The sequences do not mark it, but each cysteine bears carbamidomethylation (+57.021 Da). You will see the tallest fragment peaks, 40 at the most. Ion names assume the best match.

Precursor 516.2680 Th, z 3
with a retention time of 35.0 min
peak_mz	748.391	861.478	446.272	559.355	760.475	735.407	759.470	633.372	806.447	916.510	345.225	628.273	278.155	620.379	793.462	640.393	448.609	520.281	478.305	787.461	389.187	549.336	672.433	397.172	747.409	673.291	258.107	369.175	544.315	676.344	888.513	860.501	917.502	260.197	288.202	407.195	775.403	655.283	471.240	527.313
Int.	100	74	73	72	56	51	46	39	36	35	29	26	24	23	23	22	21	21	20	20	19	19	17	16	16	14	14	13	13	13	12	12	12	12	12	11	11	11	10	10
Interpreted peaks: 260.197 is y2; 478.305 is y4; 549.336 is y5; 620.379 is y6; 735.407 is y7; 806.447 is y8; 544.315 is y11²⁺; 628.273 is b6
Top hit: GSWEPALADAAFALK
Chance of being right: 0.99
Modified residues: none
Molecular formula: C72H107N17O21
Monoisotopic mass: 1545.7827 Da
Intensity explained: 18%
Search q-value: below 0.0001
Protein: Periplasmic chaperone PpiD (MXAN_2644, Q1D910)
Location: 310-324
Species: Myxococcus xanthus
Residues the ladder does not order: G1-E4, P5-A6, F12-A13, L14-K15
Likely also present: EGEVAGEISLLTGLR, 3+, precursor 515.28. Ions: 288.202 is y2; 345.225 is y3; 446.272 is y4; 559.355 is y5; 759.470 is y7

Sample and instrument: The biological material was derived from Myxococcus xanthus DK 1622. Recorded for this sample: strain: DK1622 background; material: cells. Digest: trypsin. How were the spectra acquired? On Orbitrap Exploris 480, using HCD.